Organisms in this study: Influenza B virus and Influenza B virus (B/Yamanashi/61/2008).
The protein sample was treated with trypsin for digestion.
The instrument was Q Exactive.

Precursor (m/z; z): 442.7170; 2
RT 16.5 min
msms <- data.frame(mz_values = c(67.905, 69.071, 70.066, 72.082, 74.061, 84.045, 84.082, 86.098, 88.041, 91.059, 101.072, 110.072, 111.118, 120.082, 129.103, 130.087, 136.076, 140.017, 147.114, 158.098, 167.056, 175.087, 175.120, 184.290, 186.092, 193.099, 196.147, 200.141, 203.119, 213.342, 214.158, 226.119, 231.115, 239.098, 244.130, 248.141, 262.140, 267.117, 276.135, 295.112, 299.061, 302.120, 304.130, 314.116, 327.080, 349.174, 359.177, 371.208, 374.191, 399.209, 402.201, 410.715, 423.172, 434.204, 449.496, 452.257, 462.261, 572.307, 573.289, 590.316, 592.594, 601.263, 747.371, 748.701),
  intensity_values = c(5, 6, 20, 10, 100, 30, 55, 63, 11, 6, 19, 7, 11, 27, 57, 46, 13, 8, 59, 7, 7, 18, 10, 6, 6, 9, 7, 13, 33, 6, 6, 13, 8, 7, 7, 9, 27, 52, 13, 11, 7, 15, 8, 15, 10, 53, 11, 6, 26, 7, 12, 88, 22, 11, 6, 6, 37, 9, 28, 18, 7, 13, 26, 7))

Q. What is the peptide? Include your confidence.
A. M(+15.99)FQISDK, 0.99

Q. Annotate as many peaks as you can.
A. Q-NH3 immonium 84.045 | K-NH3 immonium 84.082 | L/I immonium 86.098 | D immonium 88.041 | Q immonium 101.072 | F immonium 120.082 | y1-H2O 129.103 | y1-NH3 130.087 | y1 147.114 | b2-CH4SO 231.115 | y2-H2O 244.130 | y2 262.140 | a2 267.117 | b2 295.112 | y3 349.174 | precursor-CH4SO²⁺ 410.715 | b3 423.172 | precursor-NH3²⁺ 434.204 | y4 462.261 | y5-H2O 572.307 | y5-NH3 573.289 | y5 590.316